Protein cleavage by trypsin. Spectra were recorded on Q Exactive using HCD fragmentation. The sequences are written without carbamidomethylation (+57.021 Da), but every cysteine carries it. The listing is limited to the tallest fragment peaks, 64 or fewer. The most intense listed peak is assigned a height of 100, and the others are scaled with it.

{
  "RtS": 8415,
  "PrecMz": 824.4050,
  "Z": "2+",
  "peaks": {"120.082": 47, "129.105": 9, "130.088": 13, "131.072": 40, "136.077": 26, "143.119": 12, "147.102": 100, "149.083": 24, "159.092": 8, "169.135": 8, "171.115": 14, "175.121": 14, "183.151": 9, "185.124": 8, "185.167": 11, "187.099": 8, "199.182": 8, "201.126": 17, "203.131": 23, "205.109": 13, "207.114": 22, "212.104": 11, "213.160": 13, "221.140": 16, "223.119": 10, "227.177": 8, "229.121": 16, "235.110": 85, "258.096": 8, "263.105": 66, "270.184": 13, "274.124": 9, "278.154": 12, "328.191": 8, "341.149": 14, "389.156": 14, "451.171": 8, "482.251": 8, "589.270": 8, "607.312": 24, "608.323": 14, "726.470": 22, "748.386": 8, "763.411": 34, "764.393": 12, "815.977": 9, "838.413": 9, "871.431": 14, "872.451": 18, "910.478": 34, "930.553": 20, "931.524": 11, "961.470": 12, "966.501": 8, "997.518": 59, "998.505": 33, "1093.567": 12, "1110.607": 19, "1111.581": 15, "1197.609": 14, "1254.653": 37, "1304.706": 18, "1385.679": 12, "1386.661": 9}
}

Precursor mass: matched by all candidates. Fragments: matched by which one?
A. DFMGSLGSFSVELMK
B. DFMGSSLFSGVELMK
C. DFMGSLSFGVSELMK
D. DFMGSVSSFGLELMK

Chosen: C (DFMGSLSFGVSELMK).

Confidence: very strong
Peak assignments: 235.110: a2 | 263.105: b2 | 997.518: y9 | 120.082: Imm-F | 1254.653: y12 | 910.478: y8 | 763.411: y7 | 607.312: y5 | 1110.607: y10 | 1197.609: y11 | 130.088: y1-NH3 | 1385.679: y13 | 278.154: y2 | 1093.567: y10-NH3 | 129.105: y1-H2O | 451.171: b4